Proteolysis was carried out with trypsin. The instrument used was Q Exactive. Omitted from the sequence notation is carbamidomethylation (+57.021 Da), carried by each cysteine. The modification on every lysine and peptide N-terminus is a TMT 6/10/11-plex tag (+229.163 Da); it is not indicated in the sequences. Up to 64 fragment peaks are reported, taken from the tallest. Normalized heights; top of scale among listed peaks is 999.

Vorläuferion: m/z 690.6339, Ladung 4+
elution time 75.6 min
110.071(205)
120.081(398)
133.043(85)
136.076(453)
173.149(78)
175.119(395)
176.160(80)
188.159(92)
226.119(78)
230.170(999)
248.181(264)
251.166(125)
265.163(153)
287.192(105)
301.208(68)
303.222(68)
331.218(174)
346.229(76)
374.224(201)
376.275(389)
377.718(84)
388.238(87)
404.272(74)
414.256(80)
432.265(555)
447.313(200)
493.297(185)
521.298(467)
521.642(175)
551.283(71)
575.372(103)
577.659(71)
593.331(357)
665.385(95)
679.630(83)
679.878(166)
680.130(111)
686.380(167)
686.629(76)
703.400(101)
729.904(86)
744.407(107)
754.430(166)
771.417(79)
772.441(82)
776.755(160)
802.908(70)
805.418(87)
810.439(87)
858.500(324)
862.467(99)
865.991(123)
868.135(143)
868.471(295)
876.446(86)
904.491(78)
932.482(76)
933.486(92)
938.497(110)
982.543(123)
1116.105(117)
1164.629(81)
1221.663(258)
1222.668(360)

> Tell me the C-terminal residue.
Residue: arginine (R).

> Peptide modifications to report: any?
None to report.

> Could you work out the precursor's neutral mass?
Taking the proton mass 1.00728 off the m/z and then multiplying by 4 gives 2758.506 Da.

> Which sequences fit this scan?
TTPPQLDTDRSYFLYSKLR
Est. probability: 99%

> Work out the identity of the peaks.
m/z 120.081: F immonium
m/z 136.076: Y immonium
m/z 175.119: y1
m/z 226.119: internal PQ
m/z 230.170: cleaved tag
m/z 303.222: a1
m/z 331.218: b1
m/z 404.272: a2
m/z 414.256: b2-H2O
m/z 432.265: b2
m/z 551.283: internal PPQLD
m/z 593.331: y12+++
m/z 686.380: p-NH3++++
m/z 686.629: p-NH3++++ 13C
m/z 703.400: y9++
m/z 744.407: y16+++
m/z 754.430: b5
m/z 776.755: y17+++
m/z 802.908: b12++
m/z 810.439: y18+++
m/z 862.467: b18+++
m/z 876.446: b13++
m/z 938.497: y13-NH3++
m/z 982.543: b7
m/z 1116.105: y16++
m/z 1164.629: y17++

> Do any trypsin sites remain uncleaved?
The sequence shows 2: after R10 and K17.

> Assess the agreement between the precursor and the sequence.
Expected m/z 690.6338; deviation +0.2 ppm.

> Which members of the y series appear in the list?
y1, y9, y12, y16, y17 and y18.